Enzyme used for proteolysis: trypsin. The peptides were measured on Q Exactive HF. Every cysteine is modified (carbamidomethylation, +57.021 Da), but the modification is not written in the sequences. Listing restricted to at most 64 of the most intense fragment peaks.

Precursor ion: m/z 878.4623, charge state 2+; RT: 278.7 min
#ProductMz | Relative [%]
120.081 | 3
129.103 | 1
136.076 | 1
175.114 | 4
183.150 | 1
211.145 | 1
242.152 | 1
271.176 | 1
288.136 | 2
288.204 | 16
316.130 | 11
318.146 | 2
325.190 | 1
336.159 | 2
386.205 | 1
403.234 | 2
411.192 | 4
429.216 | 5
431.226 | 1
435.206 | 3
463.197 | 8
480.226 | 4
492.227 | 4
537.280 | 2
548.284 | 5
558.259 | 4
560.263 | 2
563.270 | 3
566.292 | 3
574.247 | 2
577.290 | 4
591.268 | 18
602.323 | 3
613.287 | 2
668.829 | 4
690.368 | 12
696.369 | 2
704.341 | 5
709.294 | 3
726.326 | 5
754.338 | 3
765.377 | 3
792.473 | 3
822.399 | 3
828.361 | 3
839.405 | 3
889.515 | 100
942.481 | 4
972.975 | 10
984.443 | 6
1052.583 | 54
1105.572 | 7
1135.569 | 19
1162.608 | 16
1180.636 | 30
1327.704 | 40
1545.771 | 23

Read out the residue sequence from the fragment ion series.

Precursor at m/z 878.4623 and 2+, hence neutral mass 1754.910 Da.

y series, read from the C-terminus, starting from water plus a proton (19.018):
y2 288.204: +269.186 = a gap consistent with L/I + R
y3 403.234: +115.030 = D
y4 566.292: +163.058 = Y
y6 792.473: +226.181 = tentatively L/I + L/I
y7 889.515: +97.042 = P
y8 1052.583: +163.068 = Y
y9 1180.636: +128.053 = Q
y10 1327.704: +147.068 = F
y ion 1545.771: +218.067 = a gap consistent with A + M(+15.99), or M + S
End of the y ladder to MH+: 210.15 = a gap consistent with L/I + P

Start at 1.007 (a proton) and follow the b series from the N-terminus:
b2 211.145: +210.138 = a gap consistent with L/I + P
b ion 429.216: +218.071 = a gap consistent with A + M(+15.99), or M + S
b ion 704.341: +275.125 = a gap consistent with F + Q, or K + M(+15.99)

Reading, N- to C-terminus: <210.138><218.071>FQYP<226.181>YD<269.186> (unresolved stretches are given as masses).

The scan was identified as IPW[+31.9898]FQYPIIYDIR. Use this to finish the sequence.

210.138: IP, 210.137 by calculation
218.071: W[+31.9898], 218.069 by calculation
226.181: II, 226.168 by calculation
269.186: IR, 269.185 by calculation
Whole peptide: calculated 1754.903 Da, measured 1754.910.

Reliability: 0.90
Fragment annotation: [(120.081, "imm F"), (136.076, "imm Y"), (183.150, "a2"), (211.145, "b2"), (271.176, "y2-NH3"), (288.136, "internal PW[+31.9898]-CO"), (288.204, "y2"), (316.130, "internal PW[+31.9898]"), (386.205, "y3-NH3"), (403.234, "y3"), (429.216, "b3"), (463.197, "internal PW[+31.9898]F"), (548.284, "y4-H2O"), (566.292, "y4"), (602.323, "internal PIIYD"), (704.341, "b5"), (792.473, "y6"), (889.515, "y7"), (1052.583, "y8"), (1162.608, "y9-H2O"), (1180.636, "y9"), (1327.704, "y10"), (1545.771, "y11")]